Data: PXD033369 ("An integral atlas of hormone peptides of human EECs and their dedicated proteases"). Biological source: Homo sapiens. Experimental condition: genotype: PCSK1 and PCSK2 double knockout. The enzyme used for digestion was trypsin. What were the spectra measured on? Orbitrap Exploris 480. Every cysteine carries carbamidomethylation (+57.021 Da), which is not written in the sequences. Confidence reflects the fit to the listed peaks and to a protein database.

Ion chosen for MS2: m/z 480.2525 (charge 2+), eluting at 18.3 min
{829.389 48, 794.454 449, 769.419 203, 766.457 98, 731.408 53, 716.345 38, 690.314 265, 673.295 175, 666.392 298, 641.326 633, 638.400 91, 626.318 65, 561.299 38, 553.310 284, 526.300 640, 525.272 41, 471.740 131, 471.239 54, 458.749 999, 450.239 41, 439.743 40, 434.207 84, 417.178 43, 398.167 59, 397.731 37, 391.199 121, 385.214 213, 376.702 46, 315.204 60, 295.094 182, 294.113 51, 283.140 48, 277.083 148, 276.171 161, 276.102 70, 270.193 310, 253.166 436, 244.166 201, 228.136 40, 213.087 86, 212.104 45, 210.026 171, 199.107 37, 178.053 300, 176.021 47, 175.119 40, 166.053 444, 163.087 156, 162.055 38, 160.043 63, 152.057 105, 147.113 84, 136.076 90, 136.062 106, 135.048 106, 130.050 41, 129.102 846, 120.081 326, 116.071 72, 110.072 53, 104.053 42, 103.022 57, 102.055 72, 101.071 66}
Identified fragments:
- y1 +K, 147.113
- y2 +P, 244.166
- y3 +A, 315.204
- y5 +PN, 526.300
- y6 +D, 641.326
- y7 +K, 769.419
- y7²⁺, 385.214
- b3 +(+43.01)-FKD, 434.207
- b6 +PNA, 716.345
- y1-H2O, 129.102
- y7-NH3²⁺, 376.702
- b3-NH3, 417.178
- a1, 163.087
- p-H2O²⁺, 471.239
- p-NH3²⁺, 471.740
- PNA internal, 283.140
- DPNA internal, 398.167
- immonium F, 120.081
Potential peptides:
1. (+43.01)-FKDPNAPK - strong
Calculated monoisotopic mass: 958.4872 Da; Backbone bonds with an ion: 6 of 7; Order taken from the database: P4-N5